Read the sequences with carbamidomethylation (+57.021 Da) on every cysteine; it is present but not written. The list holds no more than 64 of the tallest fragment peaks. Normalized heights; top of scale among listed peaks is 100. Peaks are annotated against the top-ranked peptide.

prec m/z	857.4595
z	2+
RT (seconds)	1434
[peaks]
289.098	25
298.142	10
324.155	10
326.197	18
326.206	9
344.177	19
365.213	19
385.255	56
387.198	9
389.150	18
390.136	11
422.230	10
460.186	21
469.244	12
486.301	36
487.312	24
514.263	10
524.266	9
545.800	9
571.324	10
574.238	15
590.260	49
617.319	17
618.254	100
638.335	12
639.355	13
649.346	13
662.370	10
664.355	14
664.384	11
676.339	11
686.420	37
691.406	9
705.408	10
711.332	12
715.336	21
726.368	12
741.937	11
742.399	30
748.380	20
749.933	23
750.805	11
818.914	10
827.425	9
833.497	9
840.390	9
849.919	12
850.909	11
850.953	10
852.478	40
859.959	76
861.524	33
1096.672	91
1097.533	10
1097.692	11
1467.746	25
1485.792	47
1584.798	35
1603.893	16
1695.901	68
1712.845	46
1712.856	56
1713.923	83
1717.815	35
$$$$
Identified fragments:
  385.255 y3 +PLR
  486.301 y4 +T
  686.420 y6 +SI
  1096.672 y10
  1485.792 y14
  389.150 b3 +DIC
  460.186 b4 +A
  618.254 b6 +GT
  1097.533 b11-18
  590.260 a6
  1713.923 p
  289.098 int. CAG
Sequence: DICAGTP(+15.99)ALLSITPLR - 0.35
Precursor neutral mass: 1712.904 Da

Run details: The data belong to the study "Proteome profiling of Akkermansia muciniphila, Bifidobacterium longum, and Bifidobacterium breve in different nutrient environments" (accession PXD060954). The sample is from Akkermansia muciniphila ATCC BAA-835. Sample details: strain: ATCC BAA-835; treatment: monoculture; medium: BHI base medium; material: cell pellet; time: 24 h. Protease: trypsin. The mass spectrometer was timsTOF Pro.